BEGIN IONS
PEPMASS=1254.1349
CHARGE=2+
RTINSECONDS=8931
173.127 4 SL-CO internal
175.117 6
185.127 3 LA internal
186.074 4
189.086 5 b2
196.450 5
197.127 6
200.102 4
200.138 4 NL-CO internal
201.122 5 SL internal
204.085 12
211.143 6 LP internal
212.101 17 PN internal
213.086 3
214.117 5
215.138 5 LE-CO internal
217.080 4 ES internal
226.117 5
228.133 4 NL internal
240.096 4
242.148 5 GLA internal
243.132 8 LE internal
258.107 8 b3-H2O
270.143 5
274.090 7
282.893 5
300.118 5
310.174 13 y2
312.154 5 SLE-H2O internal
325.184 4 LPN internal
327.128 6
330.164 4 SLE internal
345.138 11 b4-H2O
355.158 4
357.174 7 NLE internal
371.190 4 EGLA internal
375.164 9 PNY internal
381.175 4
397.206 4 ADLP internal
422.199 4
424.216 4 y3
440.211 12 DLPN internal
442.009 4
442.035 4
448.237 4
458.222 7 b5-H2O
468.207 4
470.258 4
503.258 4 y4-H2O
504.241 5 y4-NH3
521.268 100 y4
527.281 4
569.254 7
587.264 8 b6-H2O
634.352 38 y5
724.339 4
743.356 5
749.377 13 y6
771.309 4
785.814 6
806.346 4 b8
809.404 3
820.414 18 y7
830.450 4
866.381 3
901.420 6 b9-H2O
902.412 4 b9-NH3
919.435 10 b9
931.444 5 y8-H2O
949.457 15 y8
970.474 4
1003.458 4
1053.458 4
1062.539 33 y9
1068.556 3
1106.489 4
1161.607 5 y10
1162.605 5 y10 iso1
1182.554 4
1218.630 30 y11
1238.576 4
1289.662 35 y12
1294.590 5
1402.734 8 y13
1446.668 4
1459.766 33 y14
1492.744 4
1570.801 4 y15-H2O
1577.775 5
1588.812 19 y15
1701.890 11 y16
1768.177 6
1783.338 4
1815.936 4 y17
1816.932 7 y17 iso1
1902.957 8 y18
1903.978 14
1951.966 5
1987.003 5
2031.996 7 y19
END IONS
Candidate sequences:
1. STSSLESNLEGLAGVLEADLPNYK (99%)
Chemical formula: C108H175N27O41 | Monoisotopic mass: 2506.2439 Da | Mass error: +4.5 ppm | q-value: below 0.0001 | Taxon: Sparus aurata

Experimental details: The sample is from Sparus aurata. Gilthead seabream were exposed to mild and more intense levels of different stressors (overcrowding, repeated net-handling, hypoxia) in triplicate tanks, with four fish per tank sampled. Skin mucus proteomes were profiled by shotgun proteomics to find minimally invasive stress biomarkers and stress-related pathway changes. Conditions of this sample: material: skin mucus; treatment: hypoxia. The protease here was trypsin. Mass spectrometer used: Q Exactive.